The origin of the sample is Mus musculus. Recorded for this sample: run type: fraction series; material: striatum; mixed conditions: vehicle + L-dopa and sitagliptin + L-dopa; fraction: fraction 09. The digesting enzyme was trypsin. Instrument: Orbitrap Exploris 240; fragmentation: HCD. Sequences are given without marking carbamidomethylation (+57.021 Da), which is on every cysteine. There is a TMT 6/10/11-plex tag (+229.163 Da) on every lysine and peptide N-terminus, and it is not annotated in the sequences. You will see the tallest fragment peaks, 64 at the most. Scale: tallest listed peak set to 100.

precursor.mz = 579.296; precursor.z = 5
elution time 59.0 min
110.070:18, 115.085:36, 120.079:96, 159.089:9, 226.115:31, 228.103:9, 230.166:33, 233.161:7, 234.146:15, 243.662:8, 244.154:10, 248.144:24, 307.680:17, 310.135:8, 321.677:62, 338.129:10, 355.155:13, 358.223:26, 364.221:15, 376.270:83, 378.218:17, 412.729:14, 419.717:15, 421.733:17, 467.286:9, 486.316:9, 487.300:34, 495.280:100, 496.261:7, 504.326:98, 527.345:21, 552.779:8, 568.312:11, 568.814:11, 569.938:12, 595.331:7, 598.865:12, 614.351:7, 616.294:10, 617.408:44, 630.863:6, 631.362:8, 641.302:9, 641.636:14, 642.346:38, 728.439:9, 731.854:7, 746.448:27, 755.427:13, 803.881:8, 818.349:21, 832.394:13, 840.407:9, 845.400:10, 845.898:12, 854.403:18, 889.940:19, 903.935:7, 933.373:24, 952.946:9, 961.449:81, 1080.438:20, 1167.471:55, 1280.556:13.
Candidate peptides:
1. QHFISFDSDRSGTVDPQELQK [near certain]
Molecular formula: C121[13C]8H200N32[15N]2O41
Theoretical neutral mass: 2891.4819 Da
Bond coverage: 15 of 20
Species: Mus musculus
Order not fixed by the main ion series: F6-D7, S8-R10, S11-G12, P16-Q17
Peak identities:
110.07 immonium H
120.08 immonium F
226.12 internal-PQ
230.17 intact tag
244.15 y2-NH3(2+)
248.14 b2(2+)
321.68 b3(2+)
355.16 internal-PQE
358.22 b1
376.27 y1
378.22 b4(2+)
412.73 b5-H2O(2+)
421.73 b5(2+)
467.29 a2
486.32 y2-H2O
487.30 y2-NH3
495.28 b2
504.33 y2
552.78 b7(2+)
569.94 b13(3+)
614.35 a3
617.41 y3
641.30 b15(3+)
641.64 b15(3+) M+1
642.35 b3
728.44 y4-H2O
731.85 b10(2+)
746.45 y4
755.43 b4
803.88 b12(2+)
845.40 b13-H2O(2+)
845.90 b13-NH3(2+)
854.40 b13(2+)
903.94 b14(2+)
952.95 b15-NH3(2+)
961.45 b15(2+)